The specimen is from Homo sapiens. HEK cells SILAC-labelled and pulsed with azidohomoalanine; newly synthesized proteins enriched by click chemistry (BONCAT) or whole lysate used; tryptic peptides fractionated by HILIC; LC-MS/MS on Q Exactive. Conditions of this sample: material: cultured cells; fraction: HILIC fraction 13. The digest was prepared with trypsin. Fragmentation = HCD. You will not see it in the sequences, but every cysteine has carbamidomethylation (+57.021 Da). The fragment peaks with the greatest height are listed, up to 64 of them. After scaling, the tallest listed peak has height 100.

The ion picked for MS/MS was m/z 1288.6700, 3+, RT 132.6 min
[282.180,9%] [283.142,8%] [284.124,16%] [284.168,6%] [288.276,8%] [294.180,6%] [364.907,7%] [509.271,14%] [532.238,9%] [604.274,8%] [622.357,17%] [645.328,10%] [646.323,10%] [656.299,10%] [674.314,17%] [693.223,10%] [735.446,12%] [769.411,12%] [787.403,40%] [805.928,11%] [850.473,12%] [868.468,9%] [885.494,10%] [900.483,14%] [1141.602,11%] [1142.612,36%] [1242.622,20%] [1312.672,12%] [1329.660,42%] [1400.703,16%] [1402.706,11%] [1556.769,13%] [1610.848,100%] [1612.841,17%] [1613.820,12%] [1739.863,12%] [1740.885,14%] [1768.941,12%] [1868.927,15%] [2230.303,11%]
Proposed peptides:
1) IPADTFAALKNPN[+0.9840]AMLVNLEEPLASTYQDILYQAK (confidence 0.75)
2) IPADTFAALKNPNAMLVNLEEPLASTYQDILYQAK with an M+1 precursor (confidence 0.15)
3) IPADTFAALKN[+0.9840]PNAMLVNLEEPLASTYQDILYQAK (confidence 0.05)
Protein: Ras GTPase-activating-like protein IQGAP1 (IQGAP1, P46940)
Position in protein: 232-266
Organism: Homo sapiens
Annotation for the leading candidate:
  509.271 y4
  622.357 y5
  735.446 y6
  850.473 y7
  1141.602 y9
  1242.622 y10
  1329.660 y11
  1400.703 y12
  1610.848 y14
  805.928 y14^2+
  1739.863 y15
  1868.927 y16
  282.180 b3
  645.328 b6
  787.403 b8
  900.483 b9
  1142.612 b11
  1556.769 b15
  1768.941 b17
  1612.841 b30-H2O^2+
  284.124 internal PAD
  532.238 internal PADTF